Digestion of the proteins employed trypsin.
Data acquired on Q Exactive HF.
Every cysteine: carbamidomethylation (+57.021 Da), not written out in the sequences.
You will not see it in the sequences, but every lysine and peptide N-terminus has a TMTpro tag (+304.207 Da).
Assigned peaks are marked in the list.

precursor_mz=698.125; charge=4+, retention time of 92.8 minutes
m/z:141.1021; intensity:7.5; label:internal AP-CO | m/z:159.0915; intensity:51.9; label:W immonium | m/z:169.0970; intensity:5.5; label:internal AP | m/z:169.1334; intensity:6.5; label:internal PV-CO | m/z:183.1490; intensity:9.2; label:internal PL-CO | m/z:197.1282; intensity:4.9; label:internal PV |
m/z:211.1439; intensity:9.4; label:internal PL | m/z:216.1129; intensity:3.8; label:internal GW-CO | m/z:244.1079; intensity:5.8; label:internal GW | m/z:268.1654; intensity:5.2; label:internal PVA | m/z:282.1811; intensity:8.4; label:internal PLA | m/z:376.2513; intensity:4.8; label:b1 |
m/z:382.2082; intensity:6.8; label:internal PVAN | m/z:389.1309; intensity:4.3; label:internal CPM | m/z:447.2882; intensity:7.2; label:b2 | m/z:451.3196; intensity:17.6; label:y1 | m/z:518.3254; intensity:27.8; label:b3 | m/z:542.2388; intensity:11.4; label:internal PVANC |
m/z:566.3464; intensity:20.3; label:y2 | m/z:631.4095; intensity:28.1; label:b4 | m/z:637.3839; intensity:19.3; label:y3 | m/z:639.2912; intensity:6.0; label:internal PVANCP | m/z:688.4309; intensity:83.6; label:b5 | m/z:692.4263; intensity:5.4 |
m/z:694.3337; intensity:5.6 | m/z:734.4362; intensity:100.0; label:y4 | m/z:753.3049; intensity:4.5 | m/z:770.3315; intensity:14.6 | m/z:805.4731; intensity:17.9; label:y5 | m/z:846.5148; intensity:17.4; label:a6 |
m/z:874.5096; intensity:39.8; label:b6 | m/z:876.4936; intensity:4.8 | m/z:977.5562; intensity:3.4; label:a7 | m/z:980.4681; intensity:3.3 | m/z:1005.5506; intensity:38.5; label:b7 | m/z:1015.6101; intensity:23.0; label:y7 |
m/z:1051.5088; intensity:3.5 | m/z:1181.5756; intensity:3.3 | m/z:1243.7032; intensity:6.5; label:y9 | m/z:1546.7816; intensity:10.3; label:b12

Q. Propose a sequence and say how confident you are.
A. AAAIGWMPVANCPMPLAPADK, probability 0.99

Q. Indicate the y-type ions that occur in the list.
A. y1, y2, y3, y4, y5, y7 and y9.

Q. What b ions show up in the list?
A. b1, b2, b3, b4, b5, b6, b7 and b12.

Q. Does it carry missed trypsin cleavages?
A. No missed sites.